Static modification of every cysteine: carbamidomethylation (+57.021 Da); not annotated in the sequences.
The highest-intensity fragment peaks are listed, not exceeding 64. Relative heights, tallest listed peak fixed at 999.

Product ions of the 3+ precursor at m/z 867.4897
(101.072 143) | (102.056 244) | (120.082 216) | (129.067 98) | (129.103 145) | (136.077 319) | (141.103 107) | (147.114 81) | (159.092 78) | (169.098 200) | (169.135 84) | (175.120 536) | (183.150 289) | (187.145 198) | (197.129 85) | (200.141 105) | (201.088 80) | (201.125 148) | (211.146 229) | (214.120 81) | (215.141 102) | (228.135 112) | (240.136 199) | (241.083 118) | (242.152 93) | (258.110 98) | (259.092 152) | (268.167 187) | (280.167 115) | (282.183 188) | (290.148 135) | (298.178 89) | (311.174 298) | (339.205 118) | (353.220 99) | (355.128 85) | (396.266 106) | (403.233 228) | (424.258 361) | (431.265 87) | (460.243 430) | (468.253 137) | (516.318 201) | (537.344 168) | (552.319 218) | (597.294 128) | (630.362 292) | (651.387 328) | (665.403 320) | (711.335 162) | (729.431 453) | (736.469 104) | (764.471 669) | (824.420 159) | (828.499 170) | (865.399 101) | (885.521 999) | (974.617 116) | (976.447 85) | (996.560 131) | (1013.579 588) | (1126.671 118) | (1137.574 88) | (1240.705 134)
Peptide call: IPAAAIQVPIGAEENLQGVVNIIDR [99%]
Formula: C115H194N32O36 | Theoretical neutral mass: 2599.4334 Da | Error: +5.3 ppm | Explained intensity: 74% | From protein: Elongation factor G, mitochondrial (MEF1, Q5AL45) | Protein's organism: Candida albicans | Residues whose order the peaks leave open: I1-P2, P9-I10, G11-E14
Peak identities: Imm-Q 101.07, Imm-E 102.06, GA internal 129.07, PA-28 internal 141.10, PA internal 169.10, VP-28 internal 169.14, y1 175.12, a2 183.15, VP internal 197.13, QV-28 internal 200.14, AE internal 201.09, b2 211.15, VN internal 214.12, QV internal 228.14, PAA internal 240.14, EE-18 internal 241.08, IQ internal 242.15, GAE internal 258.11, EE internal 259.09, PIG internal 268.17, b3 282.18, y2 290.15, PAAA internal 311.17, PIGA internal 339.21, b4 353.22, a5 396.27, y3 403.23, b5 424.26, y4 516.32, b6 537.34, PAAAIQ internal 552.32, PIGAEE internal 597.29, y5 630.36, b7 665.40, y6 729.43, b8 764.47, y7 828.50, y8 885.52, b10 974.62, y9-17 996.56, y9 1013.58, y10 1126.67, y11 1240.71

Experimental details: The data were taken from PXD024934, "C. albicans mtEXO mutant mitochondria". The sample was obtained from Candida albicans. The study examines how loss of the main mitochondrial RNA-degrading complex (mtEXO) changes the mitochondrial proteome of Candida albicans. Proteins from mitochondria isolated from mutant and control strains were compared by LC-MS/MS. Sample details: material: isolated mitochondria; extract: FASP trypsin digest. Digested with trypsin. Spectra were recorded on LTQ Orbitrap Elite using HCD fragmentation.